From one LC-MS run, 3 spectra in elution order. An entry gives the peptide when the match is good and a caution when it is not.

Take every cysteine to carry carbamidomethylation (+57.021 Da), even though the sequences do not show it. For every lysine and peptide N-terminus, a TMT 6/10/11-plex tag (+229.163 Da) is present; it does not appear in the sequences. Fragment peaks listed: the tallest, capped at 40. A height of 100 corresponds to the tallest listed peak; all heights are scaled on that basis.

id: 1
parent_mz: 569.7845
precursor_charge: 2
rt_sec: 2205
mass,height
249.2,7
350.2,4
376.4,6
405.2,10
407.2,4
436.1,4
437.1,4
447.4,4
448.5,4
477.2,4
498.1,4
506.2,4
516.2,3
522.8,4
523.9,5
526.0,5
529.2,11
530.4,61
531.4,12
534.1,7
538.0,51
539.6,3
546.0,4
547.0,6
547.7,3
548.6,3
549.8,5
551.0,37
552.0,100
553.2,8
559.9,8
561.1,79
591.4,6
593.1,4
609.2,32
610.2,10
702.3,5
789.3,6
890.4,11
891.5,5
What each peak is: no ion series assigned
Sequence: unassigned
Precursor neutral mass: 1137.554 Da

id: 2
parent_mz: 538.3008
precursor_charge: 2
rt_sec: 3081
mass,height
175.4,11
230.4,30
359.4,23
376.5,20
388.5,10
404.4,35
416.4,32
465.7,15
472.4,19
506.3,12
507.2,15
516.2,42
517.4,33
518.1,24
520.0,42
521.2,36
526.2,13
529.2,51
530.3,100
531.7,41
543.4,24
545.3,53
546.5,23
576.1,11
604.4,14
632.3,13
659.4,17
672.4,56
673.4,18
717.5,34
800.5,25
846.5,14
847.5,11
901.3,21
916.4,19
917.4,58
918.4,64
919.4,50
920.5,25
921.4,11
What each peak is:
175.4 → y1
404.4 → y3
604.4 → y5
717.5 → y6
359.4 → b1
472.4 → b2
543.4 → b3
672.4 → b4
800.5 → b5
901.3 → b6
529.2 → prec-H2O^2
673.4 → b4 iso1
Sequence: ELAEQTR
Certainty: medium, 75%
Could also be: none
Precursor neutral mass: 1074.587 Da

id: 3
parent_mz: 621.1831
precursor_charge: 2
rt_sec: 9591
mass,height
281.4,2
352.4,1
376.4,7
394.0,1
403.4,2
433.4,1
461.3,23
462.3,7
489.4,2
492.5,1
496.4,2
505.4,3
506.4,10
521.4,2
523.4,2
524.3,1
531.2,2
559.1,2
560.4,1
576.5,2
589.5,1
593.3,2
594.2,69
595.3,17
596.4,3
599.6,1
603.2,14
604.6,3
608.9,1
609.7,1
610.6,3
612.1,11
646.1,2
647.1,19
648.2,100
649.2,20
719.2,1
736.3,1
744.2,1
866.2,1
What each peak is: no ion series assigned
Sequence: unidentified
Precursor neutral mass: 1240.352 Da

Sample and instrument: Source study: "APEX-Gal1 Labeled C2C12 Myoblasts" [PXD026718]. Sample source (organism): Mus musculus. Conditions of this sample: strain: C2C12; material: myoblast cells; treatment: APEX-galectin-1 proximity labeling; extract: streptavidin enrichment of biotinylated proteins. Peptides were generated by digestion with trypsin. Spectra were acquired by CID fragmentation; the instrument was Orbitrap Fusion. Expect fragment mass errors of up to 0.5 m/z.